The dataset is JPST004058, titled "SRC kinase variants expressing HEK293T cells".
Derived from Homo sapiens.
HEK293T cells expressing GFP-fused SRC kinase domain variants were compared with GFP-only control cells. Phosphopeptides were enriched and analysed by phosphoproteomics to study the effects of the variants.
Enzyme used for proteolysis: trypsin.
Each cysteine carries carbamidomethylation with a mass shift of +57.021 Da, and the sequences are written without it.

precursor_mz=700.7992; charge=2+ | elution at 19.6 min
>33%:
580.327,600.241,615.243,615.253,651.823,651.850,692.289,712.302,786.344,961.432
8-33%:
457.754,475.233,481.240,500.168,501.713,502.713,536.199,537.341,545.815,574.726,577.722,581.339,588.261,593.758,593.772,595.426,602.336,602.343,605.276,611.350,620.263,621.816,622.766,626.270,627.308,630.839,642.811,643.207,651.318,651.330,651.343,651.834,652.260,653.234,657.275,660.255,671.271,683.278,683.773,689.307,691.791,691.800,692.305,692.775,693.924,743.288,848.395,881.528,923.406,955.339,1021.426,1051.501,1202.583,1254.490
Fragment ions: y6 (786.344); y7 (923.406); b5 (615.253); b6 (712.302); b7 (955.339); b10 (1254.490); parent-H2O^2 (691.791); parent-NH3^2 (692.289)
Proposed sequence: NTFDHPY[Phospho]PTTK [confident, 98%]
Formula: C60H86N15O22P; Calculated monoisotopic mass: 1399.5809 Da; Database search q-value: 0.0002; Measured neutral mass: 1399.584 Da